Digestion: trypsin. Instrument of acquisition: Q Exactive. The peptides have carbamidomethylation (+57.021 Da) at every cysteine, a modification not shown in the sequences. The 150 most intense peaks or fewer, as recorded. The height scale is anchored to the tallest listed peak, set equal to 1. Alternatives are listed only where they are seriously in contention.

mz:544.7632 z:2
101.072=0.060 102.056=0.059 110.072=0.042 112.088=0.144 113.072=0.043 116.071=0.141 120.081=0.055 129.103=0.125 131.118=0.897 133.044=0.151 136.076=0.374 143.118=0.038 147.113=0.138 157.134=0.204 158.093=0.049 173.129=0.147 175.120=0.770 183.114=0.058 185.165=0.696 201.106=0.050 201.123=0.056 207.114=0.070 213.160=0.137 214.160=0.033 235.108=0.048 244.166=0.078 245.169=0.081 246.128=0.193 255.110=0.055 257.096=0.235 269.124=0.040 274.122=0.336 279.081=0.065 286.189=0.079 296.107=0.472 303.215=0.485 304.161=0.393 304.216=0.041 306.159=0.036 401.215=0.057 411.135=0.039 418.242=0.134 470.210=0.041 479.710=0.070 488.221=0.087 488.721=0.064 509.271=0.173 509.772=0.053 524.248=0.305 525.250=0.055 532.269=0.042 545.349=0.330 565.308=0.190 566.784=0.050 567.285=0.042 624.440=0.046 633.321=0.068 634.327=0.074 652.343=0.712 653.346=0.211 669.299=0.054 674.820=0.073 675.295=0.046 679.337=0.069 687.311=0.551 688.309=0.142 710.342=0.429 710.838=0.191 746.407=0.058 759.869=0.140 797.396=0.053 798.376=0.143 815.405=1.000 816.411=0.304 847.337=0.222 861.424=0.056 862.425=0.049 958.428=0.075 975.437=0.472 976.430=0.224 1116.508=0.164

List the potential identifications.
ICYSFDRK
Probability: 99%

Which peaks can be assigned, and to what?
112.09 = imm. R-NH3, 120.08 = imm. F, 129.10 = y1-H2O, 133.04 = imm. C(cam), 136.08 = imm. Y, 147.11 = y1, 246.13 = a2, 274.12 = b2, 286.19 = y2-NH3, 303.22 = y2, 304.22 = y2+i, 401.22 = y3-NH3, 411.14 = internal CYS, 418.24 = y3, 479.71 = y7-NH3²⁺, 488.22 = y7²⁺, 488.72 = y7²⁺+i, 565.31 = y4, 634.33 = y5-H2O, 652.34 = y5, 653.35 = y5+i, 797.40 = y6-H2O, 798.38 = y6-NH3, 815.41 = y6, 816.41 = y6+i, 975.44 = y7

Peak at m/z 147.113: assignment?
Peak m/z 147.113 -> y1: the last residue (K), charge 1+.